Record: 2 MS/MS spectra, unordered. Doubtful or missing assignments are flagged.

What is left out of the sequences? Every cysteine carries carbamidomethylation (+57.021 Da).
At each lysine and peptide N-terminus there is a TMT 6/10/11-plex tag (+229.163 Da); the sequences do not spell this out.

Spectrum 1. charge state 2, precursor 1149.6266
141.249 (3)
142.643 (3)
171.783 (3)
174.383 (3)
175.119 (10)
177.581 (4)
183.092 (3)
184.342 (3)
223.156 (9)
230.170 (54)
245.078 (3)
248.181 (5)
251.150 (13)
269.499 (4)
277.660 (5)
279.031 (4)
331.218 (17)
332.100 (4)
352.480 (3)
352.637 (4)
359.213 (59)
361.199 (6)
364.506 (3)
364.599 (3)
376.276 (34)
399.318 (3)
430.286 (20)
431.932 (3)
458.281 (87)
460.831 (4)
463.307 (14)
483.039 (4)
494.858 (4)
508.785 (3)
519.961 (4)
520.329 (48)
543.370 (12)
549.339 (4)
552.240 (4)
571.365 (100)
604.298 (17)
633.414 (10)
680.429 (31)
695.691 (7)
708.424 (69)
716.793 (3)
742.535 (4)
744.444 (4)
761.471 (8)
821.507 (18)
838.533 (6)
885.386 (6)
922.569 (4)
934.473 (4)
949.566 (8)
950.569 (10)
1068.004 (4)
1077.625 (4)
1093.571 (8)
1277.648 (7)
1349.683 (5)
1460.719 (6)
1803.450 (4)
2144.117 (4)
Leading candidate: EIVHLQAGQCGNQIGSK with an M+1 precursor
Confidence: 0.95
Mods: only the fixed ones; Cleavages seen: 12 of 16
Assignments:
376.276,y(1)
463.307,y(2)
520.329,y(3)
633.414,y(4)
761.471,y(5)
1277.648,y(10)
359.213,b(1)
571.365,b(3)
708.424,b(4)
821.507,b(5)
949.566,b(6)
1077.625,b(8)
744.444,y(5)-NH3
331.218,a(1)
543.370,a(3)
680.429,a(4)
223.156,internal HL-CO
251.150,internal HL
332.100,internal CGN
230.170,cleaved tag
950.569,b(6) isotope

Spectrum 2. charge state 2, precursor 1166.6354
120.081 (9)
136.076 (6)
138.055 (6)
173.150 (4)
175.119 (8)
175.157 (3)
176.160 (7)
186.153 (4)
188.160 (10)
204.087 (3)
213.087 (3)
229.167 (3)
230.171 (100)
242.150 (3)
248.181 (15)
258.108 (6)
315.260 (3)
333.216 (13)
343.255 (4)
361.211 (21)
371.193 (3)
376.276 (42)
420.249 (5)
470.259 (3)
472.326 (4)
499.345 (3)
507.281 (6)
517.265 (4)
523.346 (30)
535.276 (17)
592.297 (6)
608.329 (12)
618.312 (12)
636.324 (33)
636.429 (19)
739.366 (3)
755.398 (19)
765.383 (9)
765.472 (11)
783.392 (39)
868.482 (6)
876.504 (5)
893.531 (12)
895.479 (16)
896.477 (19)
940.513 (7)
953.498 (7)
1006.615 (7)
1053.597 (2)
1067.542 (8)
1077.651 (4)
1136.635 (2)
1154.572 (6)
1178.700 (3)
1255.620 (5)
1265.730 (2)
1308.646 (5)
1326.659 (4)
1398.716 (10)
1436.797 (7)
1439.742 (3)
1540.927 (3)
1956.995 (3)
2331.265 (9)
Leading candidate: M(+15.99)SATFIGNSTAIQEIFK
Confidence: 0.65
Other possibilities: MSSTFIGNSTAIQELFK (0.25)
The fragments do not clearly separate these candidates.
Assignments for the leading candidate:
376.276,y(1)
523.346,y(2)
636.429,y(3)
765.472,y(4)
893.531,y(5)
1006.615,y(6)
1077.651,y(7)
1178.700,y(8)
1265.730,y(9)
1436.797,y(11)
535.276,b(3)
636.324,b(4)
783.392,b(5)
896.477,b(6)
953.498,b(7)
1067.542,b(8)
1154.572,b(9)
1255.620,b(10)
1326.659,b(11)
1439.742,b(12)
1956.995,b(16)
876.504,y(5)-NH3
517.265,b(3)-H2O
618.312,b(4)-H2O
765.383,b(5)-H2O
1308.646,b(11)-H2O
507.281,a(3)
608.329,a(4)
755.398,a(5)
868.482,a(6)
242.150,internal IQ
258.108,internal QE
371.193,internal IQE
120.081,imm(F)
230.171,cleaved tag

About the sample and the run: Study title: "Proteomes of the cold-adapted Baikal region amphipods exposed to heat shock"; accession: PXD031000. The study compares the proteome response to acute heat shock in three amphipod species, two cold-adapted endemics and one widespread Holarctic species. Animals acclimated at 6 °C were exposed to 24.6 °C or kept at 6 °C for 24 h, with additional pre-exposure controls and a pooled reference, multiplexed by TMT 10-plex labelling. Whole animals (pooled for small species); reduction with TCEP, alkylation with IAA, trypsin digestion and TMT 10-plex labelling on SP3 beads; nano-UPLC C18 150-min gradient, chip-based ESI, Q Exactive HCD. Recorded for this sample: organism: Eulimnogammarus verrucosus; material: whole body; mixed conditions: heat shock (24.6 °C, 24 h), control 6 °C before and after exposition, pooled reference. Proteins were subjected to digestion with trypsin. Instrument used: Q Exactive. Multiply charged fragments may be listed at their singly charged m/z, since the data were charge-deconvoluted.